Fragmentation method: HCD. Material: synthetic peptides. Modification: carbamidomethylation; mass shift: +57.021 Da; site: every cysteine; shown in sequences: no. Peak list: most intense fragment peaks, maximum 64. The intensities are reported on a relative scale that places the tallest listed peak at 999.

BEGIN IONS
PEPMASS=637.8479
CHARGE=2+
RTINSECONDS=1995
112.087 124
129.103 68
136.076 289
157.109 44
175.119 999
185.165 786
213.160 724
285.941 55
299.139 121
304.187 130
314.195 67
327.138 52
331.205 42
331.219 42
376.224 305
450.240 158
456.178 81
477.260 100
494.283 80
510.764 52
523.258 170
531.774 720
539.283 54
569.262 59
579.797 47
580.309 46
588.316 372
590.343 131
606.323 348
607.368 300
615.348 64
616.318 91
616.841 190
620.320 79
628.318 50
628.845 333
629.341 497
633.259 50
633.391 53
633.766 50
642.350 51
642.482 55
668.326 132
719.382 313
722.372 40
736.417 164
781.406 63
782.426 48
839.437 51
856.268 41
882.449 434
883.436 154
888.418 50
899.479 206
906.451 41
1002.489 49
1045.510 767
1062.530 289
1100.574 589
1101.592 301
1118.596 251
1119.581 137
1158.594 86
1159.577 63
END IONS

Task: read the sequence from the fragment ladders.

The 2+ precursor ion, m/z 637.8479, has neutral mass 1273.681 Da.

From a start of water plus a proton (19.018), the y ions read from the C-terminal end:
y1 175.119: +156.101 = R
y2 331.219: +156.100 = R
y3 494.283: +163.064 = Y
y4 607.368: +113.085 = L/I
y5 736.417: +129.049 = E
y6 899.479: +163.062 = Y
y7 1062.530: +163.051 = Y
The whole peptide (MH+) lies 212.16 above the last y ion, matching maybe L/I + V; order not shown

b ladder from the N-terminus, baseline proton = 1.007:
b2 213.160: +212.153 = maybe L/I + V; order not shown
b3 376.224: +163.064 = Y
b4 539.283: +163.059 = Y
b5 668.326: +129.043 = E
b6 781.406: +113.080 = L/I
b8 1100.574: +319.168 = maybe R + Y; order not shown
From the last b ion up to MH+ less water: 156.10 = R

These singly charged ions give only part of the sequence: <212.153>YYELYRR. Mass does not tell L from I, so L stands for either.

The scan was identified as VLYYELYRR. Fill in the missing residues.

Gap 212.153 -> VL (212.152)
Whole peptide: calculated 1273.682 Da, measured 1273.681.

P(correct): 99%
Identified fragments:
| m/z | ion |
|---|---|
| 112.087 | immonium R-NH3 |
| 136.076 | immonium Y |
| 157.109 | y1-H2O |
| 175.119 | y1 |
| 185.165 | a2 |
| 213.160 | b2 |
| 304.187 | y4++ |
| 314.195 | y2-NH3 |
| 331.219 | y2 |
| 376.224 | b3 |
| 450.240 | y6++ |
| 456.178 | int. YYE |
| 477.260 | y3-NH3 |
| 494.283 | y3 |
| 523.258 | y7-NH3++ |
| 531.774 | y7++ |
| 539.283 | b4 |
| 569.262 | int. LYYE |
| 579.797 | y8-NH3++ |
| 588.316 | y8++ |
| 590.343 | y4-NH3 |
| 607.368 | y4 |
| 628.845 | prec-H2O++ |
| 629.341 | prec-NH3++ |
| 668.326 | b5 |
| 719.382 | y5-NH3 |
| 736.417 | y5 |
| 781.406 | b6 |
| 882.449 | y6-NH3 |
| 899.479 | y6 |
| 1045.510 | y7-NH3 |
| 1062.530 | y7 |
| 1100.574 | b8 |
| 1158.594 | y8-NH3 |